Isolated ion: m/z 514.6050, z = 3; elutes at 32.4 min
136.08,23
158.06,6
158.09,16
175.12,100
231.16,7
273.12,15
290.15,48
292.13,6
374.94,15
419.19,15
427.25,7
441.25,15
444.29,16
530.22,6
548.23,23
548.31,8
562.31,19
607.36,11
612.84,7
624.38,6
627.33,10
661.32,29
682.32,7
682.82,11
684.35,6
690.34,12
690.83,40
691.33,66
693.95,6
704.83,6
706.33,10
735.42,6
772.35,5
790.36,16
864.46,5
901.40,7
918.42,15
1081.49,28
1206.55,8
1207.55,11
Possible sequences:
1. (+304.21)-RYQEIEEDR | secure
PTMs: a TMTpro tag on the N-terminus | Monoisotopic mass: 1540.7806 Da | Mass error: +8.1 ppm | Share of listed intensity explained: 64% | Order not shown by the fragments: none
Fragment matches:
136.08,Y immonium
158.09,y_1-NH3
175.12,y_1
231.16,b_1²⁺
273.12,y_2-NH3
290.15,y_2
292.13,internal-YQ
419.19,y_3
441.25,b_4²⁺
530.22,y_4-H2O
548.23,y_4
562.31,b_6²⁺
607.36,b_2-NH3
624.38,b_2
661.32,y_5
684.35,b_8²⁺
735.42,b_3-NH3
772.35,y_6-H2O
790.36,y_6
864.46,b_4-NH3
901.40,y_7-NH3
918.42,y_7
1081.49,y_8

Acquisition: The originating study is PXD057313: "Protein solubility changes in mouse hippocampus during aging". Species: Mus musculus. Sample details: run type: fraction series; material: hippocampus; fraction: 14. Digestion enzyme: trypsin. Note that the data were acquired on Orbitrap Exploris 480 with HCD fragmentation.